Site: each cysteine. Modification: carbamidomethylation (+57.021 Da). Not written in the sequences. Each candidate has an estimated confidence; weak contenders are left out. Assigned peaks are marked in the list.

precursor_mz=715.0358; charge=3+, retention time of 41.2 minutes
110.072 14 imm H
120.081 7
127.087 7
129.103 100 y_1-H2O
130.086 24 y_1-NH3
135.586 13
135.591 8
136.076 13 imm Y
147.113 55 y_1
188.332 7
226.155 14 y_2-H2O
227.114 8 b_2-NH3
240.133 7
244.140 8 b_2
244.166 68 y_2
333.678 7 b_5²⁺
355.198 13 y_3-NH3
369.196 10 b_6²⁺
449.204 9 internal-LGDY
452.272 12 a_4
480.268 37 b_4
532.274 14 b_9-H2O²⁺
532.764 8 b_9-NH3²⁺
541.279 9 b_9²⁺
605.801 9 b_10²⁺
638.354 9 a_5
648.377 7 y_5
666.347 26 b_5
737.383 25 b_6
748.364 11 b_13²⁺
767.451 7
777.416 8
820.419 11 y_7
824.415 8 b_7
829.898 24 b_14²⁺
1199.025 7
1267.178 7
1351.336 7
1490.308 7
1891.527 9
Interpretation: SRHVWASKEELGDYLQPK
Reliability: almost certain, 99%
Modifications: none
Chemical formula: C96H147N27O29
Theoretical neutral mass: 2142.0858 Da
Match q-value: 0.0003
Source protein: Large ribosomal subunit protein mL46 (Mrpl46, Q9EQI8)
Position in protein: 248-265
Measured neutral mass: 2142.086 Da
Order not shown by the fragments: S1-R2, H3-V4, K8-E9, G12-D13, L15-Q16

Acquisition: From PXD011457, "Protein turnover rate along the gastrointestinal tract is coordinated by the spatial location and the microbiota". organism=Mus musculus. Recorded for this sample: fraction: SAX fraction pH 3. Peptides were produced with trypsin as the protease. Fragment ions were generated by HCD.